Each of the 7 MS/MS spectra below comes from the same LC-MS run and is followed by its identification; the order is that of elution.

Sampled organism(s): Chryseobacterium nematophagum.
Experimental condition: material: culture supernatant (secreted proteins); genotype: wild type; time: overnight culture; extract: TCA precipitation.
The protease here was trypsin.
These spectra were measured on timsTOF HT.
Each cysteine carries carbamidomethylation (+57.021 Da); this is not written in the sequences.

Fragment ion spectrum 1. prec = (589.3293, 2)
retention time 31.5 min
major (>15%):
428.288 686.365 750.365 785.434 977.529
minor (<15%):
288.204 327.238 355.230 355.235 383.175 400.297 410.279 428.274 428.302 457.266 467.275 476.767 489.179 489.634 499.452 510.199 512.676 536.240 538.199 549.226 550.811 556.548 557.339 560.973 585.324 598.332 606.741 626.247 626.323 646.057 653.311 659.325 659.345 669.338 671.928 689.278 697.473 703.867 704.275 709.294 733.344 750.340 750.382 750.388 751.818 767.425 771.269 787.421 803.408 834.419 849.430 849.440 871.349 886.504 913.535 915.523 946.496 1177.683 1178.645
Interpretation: ISKISEEFPK
Confidence: highly likely, 90%
Explained intensity: 10% | Protein's organism: Chryseobacterium nematophagum | Neutral mass: 1176.644 Da
Ions assigned: 849.430 -> y7, 977.529 -> y8, 787.421 -> b7

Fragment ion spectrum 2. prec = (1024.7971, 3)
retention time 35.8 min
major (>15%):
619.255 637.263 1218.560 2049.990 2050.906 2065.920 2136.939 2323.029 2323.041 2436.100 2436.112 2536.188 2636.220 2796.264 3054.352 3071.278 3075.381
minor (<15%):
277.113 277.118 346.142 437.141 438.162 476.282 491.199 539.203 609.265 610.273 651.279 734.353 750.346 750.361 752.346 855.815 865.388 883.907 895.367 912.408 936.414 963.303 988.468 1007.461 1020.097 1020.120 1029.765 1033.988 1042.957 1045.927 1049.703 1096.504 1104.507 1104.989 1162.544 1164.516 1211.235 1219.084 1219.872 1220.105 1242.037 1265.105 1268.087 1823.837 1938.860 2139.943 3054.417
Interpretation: FECTVIDAAQNGVM(ox)DSSSRPNADDSTLR
Confidence: highly likely, 90%
Explained intensity: 47% | Neutral mass: 3071.369 Da
Ions assigned: 476.282 -> y4, 988.468 -> y9, 883.907 -> y16 2+, 1823.837 -> y17, 912.408 -> y17 2+, 2065.920 -> y19, 2136.939 -> y20, 1104.507 -> y21 2+, 2323.029 -> y22, 2436.100 -> y23, 1218.560 -> y23 2+, 1268.087 -> y24 2+, 2636.220 -> y25, 2796.264 -> y26, 277.118 -> b2, 437.141 -> b3, 637.263 -> b5, 750.346 -> b6, 865.388 -> b7, 936.414 -> b8, 1007.461 -> b9, 1042.957 -> b19 2+, 752.346 -> y14-NH3 2+, 619.255 -> b5-H2O

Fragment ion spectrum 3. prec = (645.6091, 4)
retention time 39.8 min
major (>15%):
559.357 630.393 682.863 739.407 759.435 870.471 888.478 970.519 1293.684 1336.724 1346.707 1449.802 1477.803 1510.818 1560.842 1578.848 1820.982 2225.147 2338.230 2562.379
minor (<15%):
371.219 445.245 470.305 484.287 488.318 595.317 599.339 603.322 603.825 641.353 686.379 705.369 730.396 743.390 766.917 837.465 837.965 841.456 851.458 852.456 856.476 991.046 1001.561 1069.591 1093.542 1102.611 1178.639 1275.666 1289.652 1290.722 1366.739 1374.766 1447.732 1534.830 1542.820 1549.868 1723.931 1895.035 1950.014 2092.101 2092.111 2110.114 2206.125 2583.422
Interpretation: KIIDESGLNVHSAITLEEAANKVK
Confidence: almost certain, 99%
Explained intensity: 82% | Protein's organism: Chryseobacterium nematophagum | Neutral mass: 2578.407 Da
Ions assigned: 488.318 -> y4, 559.357 -> y5, 630.393 -> y6, 759.435 -> y7, 888.478 -> y8, 1001.561 -> y9, 1102.611 -> y10, 1510.818 -> y14, 1723.931 -> y16, 991.046 -> y19 2+, 2110.114 -> y20, 2225.147 -> y21, 2338.230 -> y22, 470.305 -> b4, 599.339 -> b5, 686.379 -> b6, 743.390 -> b7, 856.476 -> b8, 970.519 -> b9, 1069.591 -> b10, 603.825 -> b11 2+, 1293.684 -> b12, 682.863 -> b13 2+, 1477.803 -> b14, 739.407 -> b14 2+, 1578.848 -> b15, 1820.982 -> b17, 1950.014 -> b18, 2092.101 -> b20, 2206.125 -> b21, 371.219 -> y7-H2O 2+, 870.471 -> y8-H2O, 595.317 -> b11-NH3 2+, 1275.666 -> b12-H2O, 1346.707 -> b13-H2O, 730.396 -> b14-H2O 2+, 1560.842 -> b15-H2O, 837.465 -> b16-H2O 2+, 837.965 -> b16-NH3 2+, 1449.802 -> a14, 641.353 -> p-NH3 4+

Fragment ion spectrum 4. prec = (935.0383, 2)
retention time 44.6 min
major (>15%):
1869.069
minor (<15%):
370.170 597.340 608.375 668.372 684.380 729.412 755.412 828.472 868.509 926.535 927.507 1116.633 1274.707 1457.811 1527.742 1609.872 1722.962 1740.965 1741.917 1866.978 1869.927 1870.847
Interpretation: KSPVPVHSQLFFIEIK
Confidence: highly likely, 90%
Explained intensity: 80% | Neutral mass: 1868.062 Da
Ions assigned: 1457.811 -> y12, 729.412 -> y12 2+, 1740.965 -> y15, 608.375 -> b6, 684.380 -> b12 2+, 1609.872 -> b14, 1722.962 -> b15, 1869.069 -> p

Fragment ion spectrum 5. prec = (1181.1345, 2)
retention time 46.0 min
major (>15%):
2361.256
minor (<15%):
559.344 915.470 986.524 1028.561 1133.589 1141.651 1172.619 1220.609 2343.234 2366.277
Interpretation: LAASEKSEVIISFPNSEGILEK
Confidence: highly likely, 90%
Explained intensity: 97% | Neutral mass: 2360.254 Da
Ions assigned: 559.344 -> y5, 986.524 -> y9, 1133.589 -> y10, 1220.609 -> y11, 915.470 -> b9, 1028.561 -> b10, 1141.651 -> b11, 1172.619 -> p-NH3 2+, 2361.256 -> p

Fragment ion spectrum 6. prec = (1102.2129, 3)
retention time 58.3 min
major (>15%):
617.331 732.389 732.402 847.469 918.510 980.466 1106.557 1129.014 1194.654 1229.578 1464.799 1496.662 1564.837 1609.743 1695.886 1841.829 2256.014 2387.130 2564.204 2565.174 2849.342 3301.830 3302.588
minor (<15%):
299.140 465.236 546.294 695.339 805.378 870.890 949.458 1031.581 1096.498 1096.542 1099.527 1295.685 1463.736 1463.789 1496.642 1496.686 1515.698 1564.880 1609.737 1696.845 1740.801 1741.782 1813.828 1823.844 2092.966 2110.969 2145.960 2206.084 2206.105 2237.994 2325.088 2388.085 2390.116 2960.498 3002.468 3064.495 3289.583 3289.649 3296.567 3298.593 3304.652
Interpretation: YYPSLADAVDGTNEIMTPATYIAPNGVAYVK
Confidence: highly likely, 90%
Explained intensity: 50% | Neutral mass: 3303.617 Da
Ions assigned: 847.469 -> y8, 918.510 -> y9, 1031.581 -> y10, 1194.654 -> y11, 1295.685 -> y12, 1463.789 -> y14, 732.402 -> y14 2+, 1564.837 -> y15, 1695.886 -> y16, 695.339 -> b6, 980.466 -> b9, 1496.662 -> b14, 1609.737 -> b15, 1740.801 -> b16, 1841.829 -> b17, 2110.969 -> b20, 2387.130 -> b22, 2960.498 -> y29-H2O, 1823.844 -> b17-H2O, 2092.966 -> b20-H2O, 2256.014 -> b21-H2O, 299.140 -> a2, 1813.828 -> a17, 1096.542 -> p-NH3 3+, 546.294 -> int(PATYI), 617.331 -> int(PATYIA)

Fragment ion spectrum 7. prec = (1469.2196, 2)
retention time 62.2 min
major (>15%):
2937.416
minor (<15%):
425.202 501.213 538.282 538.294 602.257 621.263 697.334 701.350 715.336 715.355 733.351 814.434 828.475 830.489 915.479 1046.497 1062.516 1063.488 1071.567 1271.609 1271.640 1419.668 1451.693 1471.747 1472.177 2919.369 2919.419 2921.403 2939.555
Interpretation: EAGNFTISLEGTEGLFSNGQAIYLYDK
Confidence: highly likely, 90%
Explained intensity: 77% | Protein's organism: Chryseobacterium nematophagum | Neutral mass: 2936.425 Da
Ions assigned: 425.202 -> y3, 538.282 -> y4, 701.350 -> y5, 814.434 -> y6, 733.351 -> b7, 1062.516 -> b10, 501.213 -> b5-H2O, 602.257 -> b6-H2O, 715.336 -> b7-H2O, 2937.416 -> p